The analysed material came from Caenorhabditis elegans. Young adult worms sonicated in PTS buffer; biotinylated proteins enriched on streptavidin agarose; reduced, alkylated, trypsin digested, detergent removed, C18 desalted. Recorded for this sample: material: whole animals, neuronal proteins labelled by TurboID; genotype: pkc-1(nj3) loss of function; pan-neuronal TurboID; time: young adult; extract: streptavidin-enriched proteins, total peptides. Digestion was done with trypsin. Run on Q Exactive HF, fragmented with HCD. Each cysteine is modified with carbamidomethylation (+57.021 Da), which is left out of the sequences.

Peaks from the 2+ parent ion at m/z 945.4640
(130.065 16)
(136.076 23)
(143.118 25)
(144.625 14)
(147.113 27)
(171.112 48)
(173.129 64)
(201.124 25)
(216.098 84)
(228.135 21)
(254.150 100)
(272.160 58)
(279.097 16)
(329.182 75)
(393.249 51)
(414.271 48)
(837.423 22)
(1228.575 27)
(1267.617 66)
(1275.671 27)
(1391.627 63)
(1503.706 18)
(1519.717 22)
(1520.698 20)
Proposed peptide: AVTVQYFDETDEVFVK, probability 99%
Modified residues: none
Precursor mass error: +2.1 ppm
Intensity explained: 68%
Bonds covered: 8 of 15
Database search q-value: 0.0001
Protein match: KH domain-containing protein akap-1 (akap-1, Q09285)
Species: Caenorhabditis elegans
Neutral mass: 1888.913 Da
Order taken from the database: A1-V2, F7-E9, T10-V13, F14-V15
What each peak is: y1 (147.113), y3 (393.249), y7 (837.423), y10 (1228.575), y11 (1391.627), y12 (1519.717), b2 (171.112), b3 (272.160), b3-H2O (254.150), a2 (143.118), int. VT-CO (173.129), int. VT (201.124), int. VQ (228.135), int. TVQ (329.182), imm. Y (136.076)